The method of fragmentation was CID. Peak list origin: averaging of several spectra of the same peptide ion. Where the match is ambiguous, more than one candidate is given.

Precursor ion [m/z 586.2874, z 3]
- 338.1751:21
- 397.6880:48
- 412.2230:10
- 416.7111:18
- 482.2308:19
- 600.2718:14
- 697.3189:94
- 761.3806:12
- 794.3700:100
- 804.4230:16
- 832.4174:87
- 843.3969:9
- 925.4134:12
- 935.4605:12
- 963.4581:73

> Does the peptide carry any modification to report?
None to report.

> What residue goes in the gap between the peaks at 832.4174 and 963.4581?
Observed 131.0407, residue mass 131.0405, matched to methionine (M).

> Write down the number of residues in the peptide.
Its length is 15 residues.

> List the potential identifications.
{"APSRPPPEMPPFDYR": "firm"}

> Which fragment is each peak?
y(6) 794.3700, y(5) 697.3189, b(8) 832.4174, b(9) 963.4581, y(6)²⁺ 397.6880, y(2) 338.1751, b(9)²⁺ 482.2308, b(8)²⁺ 416.7111, a(8) 804.4230, y(4) 600.2718, y(7) 925.4134, a(9) 935.4605, b(4) 412.2230, y(14)²⁺ 843.3969

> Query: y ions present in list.
y2, y4, y5, y6, y7 and y14.

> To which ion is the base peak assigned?
The m/z 794.3700 peak is y(6), meaning the last 6 residues (PPFDYR), charge 1+.

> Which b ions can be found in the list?
b4, b8 and b9.

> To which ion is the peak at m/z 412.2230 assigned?
m/z 412.2230 is identified as b(4), representing the first 4 residues (APSR), charge 1+.